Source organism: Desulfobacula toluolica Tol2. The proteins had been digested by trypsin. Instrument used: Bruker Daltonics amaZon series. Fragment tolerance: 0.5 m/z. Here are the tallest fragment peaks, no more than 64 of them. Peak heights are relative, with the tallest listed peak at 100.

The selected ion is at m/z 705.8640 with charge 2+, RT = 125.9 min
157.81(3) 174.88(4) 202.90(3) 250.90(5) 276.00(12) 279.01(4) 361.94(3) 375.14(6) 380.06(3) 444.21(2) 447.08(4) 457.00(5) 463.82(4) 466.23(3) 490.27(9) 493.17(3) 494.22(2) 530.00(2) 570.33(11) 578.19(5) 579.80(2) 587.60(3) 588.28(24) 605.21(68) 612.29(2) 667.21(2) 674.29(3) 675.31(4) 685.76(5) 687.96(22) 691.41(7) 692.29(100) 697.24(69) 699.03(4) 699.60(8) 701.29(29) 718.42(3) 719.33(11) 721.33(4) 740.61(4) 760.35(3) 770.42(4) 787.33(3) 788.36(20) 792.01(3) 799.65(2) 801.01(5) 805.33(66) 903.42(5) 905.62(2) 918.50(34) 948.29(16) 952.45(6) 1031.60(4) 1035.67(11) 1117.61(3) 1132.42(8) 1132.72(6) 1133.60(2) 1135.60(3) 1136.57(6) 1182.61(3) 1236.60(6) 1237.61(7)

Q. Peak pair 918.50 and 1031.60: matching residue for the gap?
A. Between the peaks lies a gap of 113.10, matching leucine or isoleucine (L/I), for which the residue mass is 113.08.

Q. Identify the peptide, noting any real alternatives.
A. FMTILLSDDVTR [confident]

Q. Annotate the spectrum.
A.
  174.88 y(1)
  250.90 a(2)
  276.00 y(2)
  279.01 b(2)
  361.94 b(3)-H2O
  375.14 y(3)
  380.06 b(3)
  490.27 y(4)
  493.17 b(4)
  578.19 a(5)
  588.28 b(5)-H2O
  605.21 y(5)
  674.29 y(6)-H2O
  675.31 y(6)-NH3
  692.29 y(6)
  701.29 b(6)-H2O
  719.33 b(6)
  787.33 y(7)-H2O
  788.36 b(7)-H2O or y(7)-NH3
  805.33 y(7)
  903.42 b(8)-H2O
  918.50 y(8)
  1031.60 y(9)
  1117.61 b(10)-H2O
  1132.42 y(10)
  1135.60 b(10)
  1236.60 b(11)

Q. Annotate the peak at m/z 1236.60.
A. m/z 1236.60 is due to b(11), that is, the first 11 residues (FMTILLSDDVT), charge 1+.

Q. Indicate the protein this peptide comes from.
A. Small ribosomal subunit protein bS6 (rpsF, K0NKH6), residues 88 to 99.